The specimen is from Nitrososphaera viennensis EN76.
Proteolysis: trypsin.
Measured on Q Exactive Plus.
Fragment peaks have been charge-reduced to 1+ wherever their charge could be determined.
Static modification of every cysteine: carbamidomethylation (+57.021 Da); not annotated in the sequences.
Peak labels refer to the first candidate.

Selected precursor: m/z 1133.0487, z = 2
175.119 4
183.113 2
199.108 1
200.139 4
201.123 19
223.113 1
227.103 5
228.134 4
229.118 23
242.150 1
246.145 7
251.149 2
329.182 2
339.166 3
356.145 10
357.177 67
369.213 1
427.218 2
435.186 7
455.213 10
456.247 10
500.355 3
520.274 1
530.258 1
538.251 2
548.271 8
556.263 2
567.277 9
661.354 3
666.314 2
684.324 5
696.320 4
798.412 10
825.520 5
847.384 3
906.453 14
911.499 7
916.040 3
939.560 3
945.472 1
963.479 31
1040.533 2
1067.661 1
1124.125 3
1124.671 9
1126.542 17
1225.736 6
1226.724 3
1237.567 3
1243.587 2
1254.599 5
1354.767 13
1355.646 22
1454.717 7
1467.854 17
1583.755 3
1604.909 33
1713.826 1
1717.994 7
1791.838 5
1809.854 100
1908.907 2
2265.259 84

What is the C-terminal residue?
K (lysine).

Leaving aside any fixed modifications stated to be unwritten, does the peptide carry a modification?
Modifications to report: none.

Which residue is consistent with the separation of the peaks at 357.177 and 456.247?
Peak-to-peak difference 99.070; matches valine (V), residue mass 99.068.

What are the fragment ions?
mz,ion
199.108,internal PE-CO
200.139,internal QV-CO
201.123,a2
227.103,internal PE
228.134,internal QV
229.118,b2
242.150,internal LQ
329.182,a3
339.166,b3-H2O
356.145,internal PEE
357.177,b3
455.213,internal VPEE
456.247,b4
556.263,internal PEEVT
567.277,y5
684.324,internal PEEVTQ
696.320,y6
906.453,y8
945.472,y9-H2O
963.479,y9
1126.542,y10
1237.567,y11-NH3
1254.599,y11
1355.646,y12
1454.717,y13
1583.755,y14
1791.838,y16-H2O
1809.854,y16
1908.907,y17

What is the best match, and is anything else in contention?
DLQVPEEVTQYGPLEGSFEK (0.99)

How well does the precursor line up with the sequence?
Calculated m/z: 1133.0497; error: -0.9 ppm.

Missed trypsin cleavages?
It has none.

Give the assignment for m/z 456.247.
m/z: 456.247 | Ion: b4 | Description: the first 4 residues (DLQV), charge 1+